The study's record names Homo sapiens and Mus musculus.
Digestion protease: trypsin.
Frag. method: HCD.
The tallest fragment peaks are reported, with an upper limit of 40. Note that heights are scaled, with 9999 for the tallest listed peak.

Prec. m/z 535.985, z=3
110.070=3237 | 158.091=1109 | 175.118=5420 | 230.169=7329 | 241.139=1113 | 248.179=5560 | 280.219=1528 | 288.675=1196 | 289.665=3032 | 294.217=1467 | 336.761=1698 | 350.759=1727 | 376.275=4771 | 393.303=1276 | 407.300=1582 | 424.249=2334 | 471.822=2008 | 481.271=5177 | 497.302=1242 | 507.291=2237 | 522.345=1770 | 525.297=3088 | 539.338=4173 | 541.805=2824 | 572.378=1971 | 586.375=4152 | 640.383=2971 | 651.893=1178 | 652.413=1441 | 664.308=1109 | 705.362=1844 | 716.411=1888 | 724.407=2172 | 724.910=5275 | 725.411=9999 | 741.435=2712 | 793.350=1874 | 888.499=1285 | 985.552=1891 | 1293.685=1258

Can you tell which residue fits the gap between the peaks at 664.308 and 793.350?
The observed gap, 129.042, agrees with the residue mass of glutamate (E), 129.043.

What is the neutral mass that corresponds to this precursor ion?
It comes to 1604.933 Da, via (m/z − 1.00728) × 3.

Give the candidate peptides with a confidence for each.
(tmt)-K(tmt)LIETQMER 99%

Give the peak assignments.
* 158.091 = y1-NH3
* 175.118 = y1
* 230.169 = tag ion
* 294.217 = b1++
* 350.759 = b2++
* 407.300 = b3++
* 471.822 = b4++
* 522.345 = b5++
* 586.375 = b6++
* 651.893 = b7++
* 664.308 = y5
* 716.411 = b8++
* 793.350 = y6

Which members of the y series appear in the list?
y1, y5 and y6.

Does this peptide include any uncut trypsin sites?
n = 1; after K1.

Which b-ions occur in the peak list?
b1, b2, b3, b4, b5, b6, b7 and b8.

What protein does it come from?
CCR4-NOT transcription complex subunit 3 (CNOT3, O75175, Homo sapiens), residues 82 to 90 (other genes whose proteins hold it: 1).